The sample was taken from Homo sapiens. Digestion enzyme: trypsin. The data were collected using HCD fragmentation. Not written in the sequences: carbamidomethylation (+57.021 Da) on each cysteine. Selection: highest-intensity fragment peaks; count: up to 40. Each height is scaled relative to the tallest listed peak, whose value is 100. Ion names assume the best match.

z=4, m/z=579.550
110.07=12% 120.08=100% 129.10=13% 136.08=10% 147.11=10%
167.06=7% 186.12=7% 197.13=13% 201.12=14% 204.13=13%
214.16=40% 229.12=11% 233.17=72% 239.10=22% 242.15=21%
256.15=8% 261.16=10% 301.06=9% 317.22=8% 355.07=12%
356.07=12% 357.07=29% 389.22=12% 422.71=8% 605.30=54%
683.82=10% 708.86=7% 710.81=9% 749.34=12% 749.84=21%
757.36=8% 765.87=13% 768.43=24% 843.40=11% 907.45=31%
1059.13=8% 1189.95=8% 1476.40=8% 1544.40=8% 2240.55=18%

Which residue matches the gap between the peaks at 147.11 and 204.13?
The residue matching the gap of 57.02 is glycine (G), residue mass 57.02.

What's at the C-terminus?
That is lysine (K).

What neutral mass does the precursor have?
Mass (neutral) 2314.171 Da, computed as (m/z − 1.00728) × 4.

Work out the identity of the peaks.
y1 +K (147.11), y2 +G (204.13), y3 +I (317.22), y7 (843.40), y12++ (708.86), y13++ +N (765.87), y15++ +PW (907.45), y15+++ (605.30), b2 +FL (261.16), b3 +Q (389.22), y1-H2O (129.10), y2-H2O (186.12), a2 (233.17), int LQ-CO (214.16), int LQ (242.15), imm. H (110.07), imm. F (120.08)

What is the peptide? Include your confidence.
FLQIPWNHSVLHHEEMIGK - 99%

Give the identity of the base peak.
The peak at m/z 120.08 belongs to imm. F, i.e. the immonium ion of phenylalanine.

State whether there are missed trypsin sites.
No missed cleavages.